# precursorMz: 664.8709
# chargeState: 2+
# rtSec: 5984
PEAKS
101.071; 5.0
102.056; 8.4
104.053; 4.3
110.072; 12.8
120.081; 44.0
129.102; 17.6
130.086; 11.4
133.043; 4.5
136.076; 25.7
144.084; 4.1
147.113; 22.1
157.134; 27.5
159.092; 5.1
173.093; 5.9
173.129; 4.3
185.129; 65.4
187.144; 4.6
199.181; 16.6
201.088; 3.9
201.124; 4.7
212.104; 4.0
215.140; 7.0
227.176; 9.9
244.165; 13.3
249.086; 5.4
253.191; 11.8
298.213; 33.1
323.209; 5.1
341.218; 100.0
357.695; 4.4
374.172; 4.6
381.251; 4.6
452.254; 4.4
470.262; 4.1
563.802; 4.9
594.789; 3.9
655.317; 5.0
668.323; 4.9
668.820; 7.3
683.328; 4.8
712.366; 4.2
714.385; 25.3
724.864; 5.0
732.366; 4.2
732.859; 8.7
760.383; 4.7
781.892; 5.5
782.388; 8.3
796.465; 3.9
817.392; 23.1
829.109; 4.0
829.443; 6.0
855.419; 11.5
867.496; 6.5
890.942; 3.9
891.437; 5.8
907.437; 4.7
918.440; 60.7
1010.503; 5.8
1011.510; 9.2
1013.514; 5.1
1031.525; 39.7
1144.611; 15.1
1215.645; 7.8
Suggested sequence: IAILTCPFEPPK - 99%
Molecular formula: C63H101N13O16S
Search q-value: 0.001
From protein: T-complex protein 1 subunit epsilon (Cct5, P80316)
Residues: 248-259
Explained peaks: 102.06 = imm E | 120.08 = imm F | 129.10 = y1-H2O | 130.09 = y1-NH3 | 147.11 = y1 | 157.13 = a2 | 185.13 = b2 | 187.14 = internal-LT-CO | 199.18 = internal-IL-CO | 215.14 = internal-LT | 227.18 = internal-IL | 244.17 = y2 | 298.21 = b3 | 323.21 = y3-H2O | 341.22 = y3 | 357.70 = y6^2 | 374.17 = internal-PFE | 452.25 = y4-H2O | 470.26 = y4 | 563.80 = y10-H2O^2 | 714.39 = y6 | 817.39 = y7 | 918.44 = y8 | 1013.51 = y9-H2O | 1031.53 = y9 | 1144.61 = y10 | 1215.65 = y11

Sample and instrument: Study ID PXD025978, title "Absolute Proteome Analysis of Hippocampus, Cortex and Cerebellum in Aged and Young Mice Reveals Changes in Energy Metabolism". Source species: Mus musculus. Conditions of this sample: strain: C57BL/10J; extract: SDS lysate, MED FASP LysC and trypsin digest. Proteins were proteolysed with trypsin. These are HCD spectra acquired on Q Exactive HF.